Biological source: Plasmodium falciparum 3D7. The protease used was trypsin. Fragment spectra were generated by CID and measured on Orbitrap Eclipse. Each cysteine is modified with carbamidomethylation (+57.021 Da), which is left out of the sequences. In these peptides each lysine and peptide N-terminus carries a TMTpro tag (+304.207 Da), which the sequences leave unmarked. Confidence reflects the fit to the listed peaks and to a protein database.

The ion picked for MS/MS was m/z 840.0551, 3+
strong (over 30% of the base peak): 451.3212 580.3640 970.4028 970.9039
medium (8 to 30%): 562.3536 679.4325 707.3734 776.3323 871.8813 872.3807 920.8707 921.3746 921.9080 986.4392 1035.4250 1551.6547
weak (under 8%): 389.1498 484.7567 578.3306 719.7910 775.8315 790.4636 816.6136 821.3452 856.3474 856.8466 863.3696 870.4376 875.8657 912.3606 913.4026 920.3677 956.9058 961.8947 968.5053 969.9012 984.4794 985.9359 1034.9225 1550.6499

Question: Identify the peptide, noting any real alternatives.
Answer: {"CIEYNGS(+79.97)NDLCEVEK": "almost certain, 98%"}

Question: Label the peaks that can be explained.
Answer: 389.1498 internal DLC, 451.3212 y1, 484.7567 y5 2+, 562.3536 y2-H2O, 578.3306 b2, 580.3640 y2, 679.4325 y3, 707.3734 b3, 790.4636 y4-H2O, 870.4376 b4, 968.5053 y5, 984.4794 b5, 1550.6499 b10

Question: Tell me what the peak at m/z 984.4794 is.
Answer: m/z 984.4794, ion b5, the first 5 residues (CIEYN), charge 1+.